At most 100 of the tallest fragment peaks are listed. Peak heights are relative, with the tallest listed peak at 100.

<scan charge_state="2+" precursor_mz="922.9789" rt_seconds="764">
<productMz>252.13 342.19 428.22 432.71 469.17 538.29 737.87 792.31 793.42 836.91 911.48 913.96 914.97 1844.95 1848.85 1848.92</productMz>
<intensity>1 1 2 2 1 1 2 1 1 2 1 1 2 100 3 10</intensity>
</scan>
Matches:
1) KVDEASQNDIKLELDK | weak
Neutral mass: 1843.943 Da
Marked peaks: 913.96 prec-H2O^2; 1844.95 prec

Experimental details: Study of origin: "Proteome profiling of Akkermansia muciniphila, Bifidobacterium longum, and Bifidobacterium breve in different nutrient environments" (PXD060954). The sample derives from Akkermansia muciniphila ATCC BAA-835. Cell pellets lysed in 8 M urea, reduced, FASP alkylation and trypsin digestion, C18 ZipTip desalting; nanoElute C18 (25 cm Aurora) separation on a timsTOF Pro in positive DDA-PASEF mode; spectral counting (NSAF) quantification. Sample details: strain: ATCC BAA-835; treatment: monoculture; medium: BHI base medium; material: cell pellet; time: 24 h. The peptides come from proteins digested with trypsin. Run on timsTOF Pro.